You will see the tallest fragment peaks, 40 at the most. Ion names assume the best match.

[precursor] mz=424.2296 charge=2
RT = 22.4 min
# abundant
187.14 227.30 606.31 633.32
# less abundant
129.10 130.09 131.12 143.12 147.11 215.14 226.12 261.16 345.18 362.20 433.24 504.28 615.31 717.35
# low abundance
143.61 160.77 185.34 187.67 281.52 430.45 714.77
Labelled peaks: 147.11 is y1 | 261.16 is y2 | 362.20 is y3 | 433.24 is y4 | 504.28 is y5 | 633.32 is y6 | 215.14 is b2 | 129.10 is y1-H2O | 130.09 is y1-NH3 | 345.18 is y3-NH3 | 615.31 is y6-H2O | 187.14 is a2
Plausible peptides: {"TIEAATNK": 0.99}
Calculated monoisotopic mass: 846.4447 Da
Precursor mass error: -0.1 ppm
Matched intensity: 67%
Bond coverage: 6 of 7
Measured neutral mass: 846.445 Da
Order not shown by the fragments: T1-I2

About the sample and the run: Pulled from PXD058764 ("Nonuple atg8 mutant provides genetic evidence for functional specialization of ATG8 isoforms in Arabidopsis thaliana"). The origin of the sample is Arabidopsis thaliana. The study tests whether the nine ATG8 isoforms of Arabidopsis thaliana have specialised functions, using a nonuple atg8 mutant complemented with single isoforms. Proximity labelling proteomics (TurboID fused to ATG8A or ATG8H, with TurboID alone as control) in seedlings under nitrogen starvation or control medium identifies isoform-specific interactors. Experimental condition: strain: Col-0; material: seedlings, 7-day-old; extract: streptavidin pull-down of biotinylated proteins, on-bead trypsin digest. Enzyme: trypsin. How were the spectra acquired? On Orbitrap Exploris 480, using HCD.